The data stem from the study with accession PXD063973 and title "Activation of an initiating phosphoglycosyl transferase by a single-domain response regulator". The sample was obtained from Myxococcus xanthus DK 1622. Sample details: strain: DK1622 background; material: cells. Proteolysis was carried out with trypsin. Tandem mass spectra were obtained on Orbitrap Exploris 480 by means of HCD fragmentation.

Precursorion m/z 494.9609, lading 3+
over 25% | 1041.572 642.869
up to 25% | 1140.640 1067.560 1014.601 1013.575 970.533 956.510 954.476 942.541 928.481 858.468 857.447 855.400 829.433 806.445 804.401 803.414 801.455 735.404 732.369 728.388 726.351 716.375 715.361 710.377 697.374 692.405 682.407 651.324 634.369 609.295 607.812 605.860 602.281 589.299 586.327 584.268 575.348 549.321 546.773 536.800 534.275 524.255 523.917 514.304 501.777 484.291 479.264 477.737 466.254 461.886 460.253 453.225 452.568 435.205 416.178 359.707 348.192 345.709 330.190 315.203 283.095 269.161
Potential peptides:
1) VVLVRDPEFLAPK: 99%
Modifications: none
Molecular formula: C70H115N17O18
Calculated monoisotopic mass: 1481.8606 Da
Matched intensity: 34%
Organism: Myxococcus xanthus
Measured neutral mass: 1481.861 Da
Fragment ions:
m/z 642.869: y11++
m/z 692.405: y12++
m/z 315.203: y3
m/z 586.327: y10++
m/z 484.291: internal LVRD
m/z 801.455: y7
m/z 536.800: y9++
m/z 575.348: y5